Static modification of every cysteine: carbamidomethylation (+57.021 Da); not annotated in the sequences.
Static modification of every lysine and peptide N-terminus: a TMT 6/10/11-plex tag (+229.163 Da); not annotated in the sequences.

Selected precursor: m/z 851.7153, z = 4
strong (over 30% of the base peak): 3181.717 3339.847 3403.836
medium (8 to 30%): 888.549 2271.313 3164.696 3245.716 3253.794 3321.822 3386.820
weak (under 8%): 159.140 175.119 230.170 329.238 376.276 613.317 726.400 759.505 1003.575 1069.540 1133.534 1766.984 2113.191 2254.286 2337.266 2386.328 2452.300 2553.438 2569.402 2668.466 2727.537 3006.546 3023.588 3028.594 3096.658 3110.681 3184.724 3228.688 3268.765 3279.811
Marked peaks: 175.119 is y1; 230.170 is cleaved tag; 613.317 is b4-CH4SO; 726.400 is b5-CH4SO; 759.505 is y4; 888.549 is y5; 1003.575 is y6; 1069.540 is b8-CH4SO; 1133.534 is b8; 1766.984 is y10; 2254.286 is y12-NH3; 2271.313 is y12; 2337.266 is b14-CH4SO; 2386.328 is y13; 2452.300 is b15-CH4SO; 2727.537 is y16; 3403.836 is parent
Sequences that fit: {"GM(ox)QDLVEDFKNKYEDEINKR": 0.90}
Formula: C138[13C]16H247N33[15N]4O46S
Error: +1.6 ppm
Share of listed intensity explained: 31%
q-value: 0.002
Protein match: Keratin, type II cytoskeletal 6A (KRT6A, P02538)
Observed mass: 3402.832 Da
Residues whose order the peaks leave open: G1-D4, L5-E7, F9-K10, N11-E14, I17-K19

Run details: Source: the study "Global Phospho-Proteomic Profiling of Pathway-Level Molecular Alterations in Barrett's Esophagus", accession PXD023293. The specimen is from Homo sapiens. Peptides were produced with trypsin as the protease. What were the spectra measured on? Q Exactive HF-X. Processing: isotope clusters collapsed and converted to charge 1; other peaks left as measured.